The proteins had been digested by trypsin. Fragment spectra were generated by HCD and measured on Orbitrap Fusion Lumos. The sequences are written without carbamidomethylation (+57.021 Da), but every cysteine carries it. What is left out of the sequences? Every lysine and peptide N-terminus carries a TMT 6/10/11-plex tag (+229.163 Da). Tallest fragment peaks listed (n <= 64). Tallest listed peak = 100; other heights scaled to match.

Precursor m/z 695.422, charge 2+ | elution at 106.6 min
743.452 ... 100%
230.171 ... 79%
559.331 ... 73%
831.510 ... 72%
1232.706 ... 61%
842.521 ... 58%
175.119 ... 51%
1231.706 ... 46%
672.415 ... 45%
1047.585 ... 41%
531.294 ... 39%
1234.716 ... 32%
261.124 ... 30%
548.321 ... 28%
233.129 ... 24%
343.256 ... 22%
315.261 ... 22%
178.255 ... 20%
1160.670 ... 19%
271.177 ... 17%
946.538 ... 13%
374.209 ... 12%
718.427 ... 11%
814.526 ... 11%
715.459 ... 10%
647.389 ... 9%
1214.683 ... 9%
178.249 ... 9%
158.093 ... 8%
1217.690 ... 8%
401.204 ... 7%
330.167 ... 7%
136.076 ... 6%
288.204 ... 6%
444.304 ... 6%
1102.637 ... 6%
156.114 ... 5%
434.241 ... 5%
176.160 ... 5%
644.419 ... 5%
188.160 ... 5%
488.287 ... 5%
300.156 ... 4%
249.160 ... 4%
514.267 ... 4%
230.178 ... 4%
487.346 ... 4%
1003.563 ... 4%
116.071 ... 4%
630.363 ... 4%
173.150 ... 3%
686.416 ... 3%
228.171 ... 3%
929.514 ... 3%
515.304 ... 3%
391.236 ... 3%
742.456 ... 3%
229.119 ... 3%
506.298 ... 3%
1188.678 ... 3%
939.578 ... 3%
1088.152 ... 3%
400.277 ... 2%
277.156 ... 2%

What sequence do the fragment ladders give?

In neutral form, the 2+ precursor at m/z 695.422 has a mass of 1388.829 Da.

The y ladder begins at 19.018 (water plus a proton) and is read from the C-terminus:
y1 175.119: +156.101 = R
y2 288.204: +113.085 = L/I
y4 548.321: +260.117 = possibly L/I + M(+15.99), or P + Y (order not shown)
y5 647.389: +99.068 = V
y6 718.427: +71.038 = A
y7 831.510: +113.083 = L/I
y8 946.538: +115.028 = D
y9 1047.585: +101.047 = T
Delta mass, final y ion to intact peptide (MH+): 342.25 = L/I with the terminal +229.16

The b series is read from the N-terminus and starts from a proton (1.007):
b1 343.256: +342.249 = L/I with the terminal +229.16
b2 444.304: +101.048 = T
b3 559.331: +115.027 = D
b4 672.415: +113.084 = L/I
b5 743.452: +71.037 = A
b6 842.521: +99.069 = V
b7 939.578: +97.057 = P
b8 1102.637: +163.059 = Y
Delta (MH+ - H2O - last b): 269.19 = possibly L/I + R (order not shown)

Matched to LTDLAVPYLR, 1388.823 Da calc. Caveat: nothing in these steps tells L from I.

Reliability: 99%
Ion assignments: immonium Y = 136.08, y1-NH3+ = 158.09, y1+ = 175.12, internal DL = 229.12, whole tag = 230.17, internal PY-CO = 233.13, internal YL-CO = 249.16, internal PY = 261.12, y2-NH3+ = 271.18, internal YL = 277.16, y2+ = 288.20, internal DLA = 300.16, a1+ = 315.26, internal TDL = 330.17, b1+ = 343.26, internal PYL = 374.21, internal TDLA = 401.20, y3-NH3+ = 434.24, b2+ = 444.30, y4-NH3+ = 531.29, y4+ = 548.32, b3+ = 559.33, y5-NH3+ = 630.36, a4+ = 644.42, y5+ = 647.39, b4+ = 672.42, p-H2O++ = 686.42, a5+ = 715.46, y6+ = 718.43, b5+ = 743.45, a6+ = 814.53, y7+ = 831.51, b6+ = 842.52, y8-NH3+ = 929.51, b7+ = 939.58, y8+ = 946.54, y9+ = 1047.59, b8+ = 1102.64